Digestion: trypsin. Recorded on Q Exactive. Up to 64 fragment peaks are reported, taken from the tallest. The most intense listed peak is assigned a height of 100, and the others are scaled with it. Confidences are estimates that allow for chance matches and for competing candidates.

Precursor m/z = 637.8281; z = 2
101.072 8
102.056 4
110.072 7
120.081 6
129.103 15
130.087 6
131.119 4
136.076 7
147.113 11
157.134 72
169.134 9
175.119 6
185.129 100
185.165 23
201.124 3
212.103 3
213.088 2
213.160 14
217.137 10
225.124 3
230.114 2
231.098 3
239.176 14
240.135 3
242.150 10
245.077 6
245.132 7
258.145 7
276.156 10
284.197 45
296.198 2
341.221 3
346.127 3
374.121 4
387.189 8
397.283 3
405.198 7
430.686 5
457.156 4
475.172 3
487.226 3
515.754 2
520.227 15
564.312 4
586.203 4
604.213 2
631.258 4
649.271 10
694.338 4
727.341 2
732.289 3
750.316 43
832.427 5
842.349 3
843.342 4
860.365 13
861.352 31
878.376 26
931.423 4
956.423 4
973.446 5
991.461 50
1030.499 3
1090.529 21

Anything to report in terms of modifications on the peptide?
No.

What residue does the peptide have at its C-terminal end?
Lysine [K].

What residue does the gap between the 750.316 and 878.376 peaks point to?
Here the gap is 128.060, a match for glutamine (Q) with its residue mass of 128.059.

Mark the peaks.
y1 +K 147.113, y2 +E 276.156, y3 +E 405.198, y4 +D 520.227, y5 +E 649.271, y6 +T 750.316, y7 +Q 878.376, y8 +L 991.461, y9 +V 1090.529, b2 +AL 185.129, b3 +V 284.197, b4 +L 397.283, y1-H2O 129.103, y1-NH3 130.087, y2-H2O 258.145, y3-H2O 387.189, y5-H2O 631.258, y7-H2O 860.365, y7-NH3 861.352, y7-H2O++ 430.686, y8-H2O 973.446, y8-H2O++ 487.226, a2 157.134, int(LV-CO) 185.165, int(QT-H2O) 212.103, int(TE-H2O) 213.088, int(LV) 213.160, int(QT) 230.114, int(TE) 231.098, int(LQ) 242.150, int(ED) 245.077, int(VLQ) 341.221, int(TED) 346.127, int(EDE) 374.121, int(TEDE) 475.172, immonium Q 101.072, immonium E 102.056

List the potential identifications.
ALVLQTEDEEK, probability 99%

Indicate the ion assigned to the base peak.
That's b2 at m/z 185.129, in other words the first 2 residues (AL), charge 1+.

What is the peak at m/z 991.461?
You are looking at y8 at m/z 991.461, which corresponds to the last 8 residues (LQTEDEEK), charge 1+.

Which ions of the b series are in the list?
b2, b3 and b4.